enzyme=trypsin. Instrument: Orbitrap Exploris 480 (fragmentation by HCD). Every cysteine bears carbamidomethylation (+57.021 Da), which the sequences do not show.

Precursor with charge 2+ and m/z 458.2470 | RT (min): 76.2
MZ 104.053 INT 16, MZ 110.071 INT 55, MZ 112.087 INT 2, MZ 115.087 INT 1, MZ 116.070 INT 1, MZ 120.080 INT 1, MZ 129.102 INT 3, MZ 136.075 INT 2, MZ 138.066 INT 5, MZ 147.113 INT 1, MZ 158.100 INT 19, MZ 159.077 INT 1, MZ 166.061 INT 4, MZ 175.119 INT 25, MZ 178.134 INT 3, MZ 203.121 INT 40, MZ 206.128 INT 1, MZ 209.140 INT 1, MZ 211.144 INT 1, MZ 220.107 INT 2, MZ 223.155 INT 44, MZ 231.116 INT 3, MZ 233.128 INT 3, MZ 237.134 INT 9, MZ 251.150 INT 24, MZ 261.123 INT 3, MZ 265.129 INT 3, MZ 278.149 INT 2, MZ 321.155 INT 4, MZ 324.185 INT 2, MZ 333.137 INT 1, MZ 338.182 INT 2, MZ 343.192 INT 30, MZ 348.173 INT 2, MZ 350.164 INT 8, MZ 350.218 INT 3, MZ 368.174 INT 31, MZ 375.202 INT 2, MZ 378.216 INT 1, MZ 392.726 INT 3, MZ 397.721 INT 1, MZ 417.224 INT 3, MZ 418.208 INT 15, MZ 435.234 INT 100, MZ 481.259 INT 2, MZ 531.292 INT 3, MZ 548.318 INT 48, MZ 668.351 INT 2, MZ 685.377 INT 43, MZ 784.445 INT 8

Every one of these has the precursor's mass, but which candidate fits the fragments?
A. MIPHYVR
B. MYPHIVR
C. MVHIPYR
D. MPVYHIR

MVHIPYR, labeled C. Looking at matched b and y ions, we get 3 for A, 3 for B, 11 for C and 3 for D.

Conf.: secure
Assigned peaks:
- 104.05: imm. M
- 110.07: imm. H
- 112.09: imm. R-NH3
- 136.08: imm. Y
- 175.12: y1
- 203.12: a2
- 209.14: int. VH-CO
- 211.14: int. IP
- 223.16: int. HI-CO
- 231.12: b2
- 233.13: int. PY-CO
- 237.13: int. VH
- 251.15: int. HI
- 261.12: int. PY
- 321.16: y2-NH3
- 338.18: y2
- 343.19: y5^2+
- 350.16: b3-H2O
- 350.22: int. VHI
- 368.17: b3
- 392.73: y6^2+
- 417.22: y3-H2O
- 418.21: y3-NH3
- 435.23: y3
- 481.26: b4
- 531.29: y4-NH3
- 548.32: y4
- 668.35: y5-NH3
- 685.38: y5
- 784.45: y6